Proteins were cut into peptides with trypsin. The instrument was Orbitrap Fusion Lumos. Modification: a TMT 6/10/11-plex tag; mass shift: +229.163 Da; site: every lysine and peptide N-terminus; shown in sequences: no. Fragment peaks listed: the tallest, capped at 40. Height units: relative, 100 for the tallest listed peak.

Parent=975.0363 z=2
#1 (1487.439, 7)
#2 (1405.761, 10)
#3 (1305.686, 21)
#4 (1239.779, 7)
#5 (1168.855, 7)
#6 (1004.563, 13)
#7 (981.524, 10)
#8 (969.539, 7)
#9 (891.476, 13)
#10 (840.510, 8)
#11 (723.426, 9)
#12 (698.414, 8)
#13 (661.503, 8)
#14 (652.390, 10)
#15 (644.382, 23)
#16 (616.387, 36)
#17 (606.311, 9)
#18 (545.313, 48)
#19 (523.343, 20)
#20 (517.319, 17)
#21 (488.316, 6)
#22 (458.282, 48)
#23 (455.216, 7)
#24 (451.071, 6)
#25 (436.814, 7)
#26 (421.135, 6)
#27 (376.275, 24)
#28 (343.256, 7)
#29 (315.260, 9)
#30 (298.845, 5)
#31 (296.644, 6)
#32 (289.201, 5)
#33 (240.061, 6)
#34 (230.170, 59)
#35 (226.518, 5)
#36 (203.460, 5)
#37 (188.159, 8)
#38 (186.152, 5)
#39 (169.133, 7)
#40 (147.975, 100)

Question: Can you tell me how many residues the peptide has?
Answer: It contains 13 residues.

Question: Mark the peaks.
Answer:
376.275: y1
523.343: y2
652.390: y3
723.426: y4
1305.686: y9
343.256: b1
458.282: b2
545.313: b3
644.382: b4
840.510: b6
969.539: b7
315.260: a1
517.319: a3
616.387: a4
455.216: internal PVEE
230.170: cleaved tag

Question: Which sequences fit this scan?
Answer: LDSVPVEEQAEFK
Conf.: 99%

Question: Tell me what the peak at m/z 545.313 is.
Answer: The peak at m/z 545.313 is the ion b3, which here means the first 3 residues (LDS), charge 1+.